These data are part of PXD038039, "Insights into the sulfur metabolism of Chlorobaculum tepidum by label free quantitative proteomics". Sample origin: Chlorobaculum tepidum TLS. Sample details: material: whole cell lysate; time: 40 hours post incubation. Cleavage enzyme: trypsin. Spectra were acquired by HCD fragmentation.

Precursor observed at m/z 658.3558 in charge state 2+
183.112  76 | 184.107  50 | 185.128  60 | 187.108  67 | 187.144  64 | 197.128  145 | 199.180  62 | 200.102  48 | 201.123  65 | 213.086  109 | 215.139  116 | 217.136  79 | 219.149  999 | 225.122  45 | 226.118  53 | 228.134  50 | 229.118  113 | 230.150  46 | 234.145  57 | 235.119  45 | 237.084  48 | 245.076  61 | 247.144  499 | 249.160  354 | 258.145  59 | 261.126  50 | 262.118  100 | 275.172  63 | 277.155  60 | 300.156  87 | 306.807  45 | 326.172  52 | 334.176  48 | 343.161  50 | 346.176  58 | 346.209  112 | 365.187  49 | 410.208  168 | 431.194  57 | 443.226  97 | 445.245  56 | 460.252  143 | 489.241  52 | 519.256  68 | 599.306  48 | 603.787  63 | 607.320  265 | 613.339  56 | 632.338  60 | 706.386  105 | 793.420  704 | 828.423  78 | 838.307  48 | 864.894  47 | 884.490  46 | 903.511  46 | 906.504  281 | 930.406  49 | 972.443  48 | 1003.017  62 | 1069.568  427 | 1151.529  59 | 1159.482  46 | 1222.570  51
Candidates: {"FVYISVFNAQK": "99%"}
Formula: C64H94N14O16; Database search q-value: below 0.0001; Order taken from the database: F1-V2, Q10-K11
Ion assignments:
- y2, 275.172
- y3, 346.209
- y4, 460.252
- y5, 607.320
- y6, 706.386
- y7, 793.420
- y8, 906.504
- y9, 1069.568
- b2, 247.144
- b3, 410.208
- y2-NH3, 258.145
- y4-NH3, 443.226
- y8-NH3++, 445.245
- a2, 219.149
- int(IS-H2O), 183.112
- int(SV), 187.108
- int(AQ), 200.102
- int(IS), 201.123
- int(YI-CO), 249.160
- int(FN), 262.118
- int(YI), 277.155
- int(SVF), 334.176